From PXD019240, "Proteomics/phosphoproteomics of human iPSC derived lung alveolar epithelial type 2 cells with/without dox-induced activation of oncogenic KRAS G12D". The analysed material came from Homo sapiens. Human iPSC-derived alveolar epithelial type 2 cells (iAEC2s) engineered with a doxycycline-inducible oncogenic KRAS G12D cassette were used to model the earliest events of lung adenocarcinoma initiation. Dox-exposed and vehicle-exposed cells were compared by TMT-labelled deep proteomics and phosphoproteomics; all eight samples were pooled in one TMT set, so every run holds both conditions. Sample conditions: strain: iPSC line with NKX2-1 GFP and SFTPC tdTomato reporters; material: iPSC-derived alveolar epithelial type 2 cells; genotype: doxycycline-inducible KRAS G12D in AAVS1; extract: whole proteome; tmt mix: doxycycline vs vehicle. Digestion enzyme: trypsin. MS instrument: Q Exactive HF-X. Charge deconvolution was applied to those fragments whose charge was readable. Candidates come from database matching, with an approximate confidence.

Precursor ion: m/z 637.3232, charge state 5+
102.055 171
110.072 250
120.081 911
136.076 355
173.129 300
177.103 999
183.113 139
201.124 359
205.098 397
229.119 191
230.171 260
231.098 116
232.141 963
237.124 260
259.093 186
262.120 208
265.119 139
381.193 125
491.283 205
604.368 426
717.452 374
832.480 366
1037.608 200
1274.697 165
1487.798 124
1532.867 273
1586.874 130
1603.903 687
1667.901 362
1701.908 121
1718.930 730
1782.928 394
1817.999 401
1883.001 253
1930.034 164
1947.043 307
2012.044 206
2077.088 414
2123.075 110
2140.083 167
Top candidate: GFGFVTYATVEEVDAAM[+15.9949]NARPHK[+229.1629]VDGR
Confidence: high, 90%
Runners-up: none found
PTMs: oxidation on M17 and a TMT 6/10/11-plex tag on K23
Precursor mass error: -0.7 ppm
Bond coverage: 7 of 26
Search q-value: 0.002
Neutral mass: 3181.580 Da
Matched peaks: Imm-E 102.055 | Imm-H 110.072 | Imm-F 120.081 | Imm-Y 136.076 | VT-CO internal 173.129 | a2 177.103 | VT-H2O internal 183.113 | VT internal 201.124 | b2 205.098 | VE internal 229.119 | intact tag 230.171 | EE-CO internal 231.098 | y2 232.141 | TY-CO internal 237.124 | EE internal 259.093 | b3 262.120 | TY internal 265.119 | y7 1037.608 | y12-CH4SO 1532.867 | y13-CH4SO 1603.903 | y13 1667.901 | y14-CH4SO 1718.930 | y14 1782.928 | y15-CH4SO 1817.999 | y16-CH4SO 1947.043 | y17-NH3 2123.075 | y17 2140.083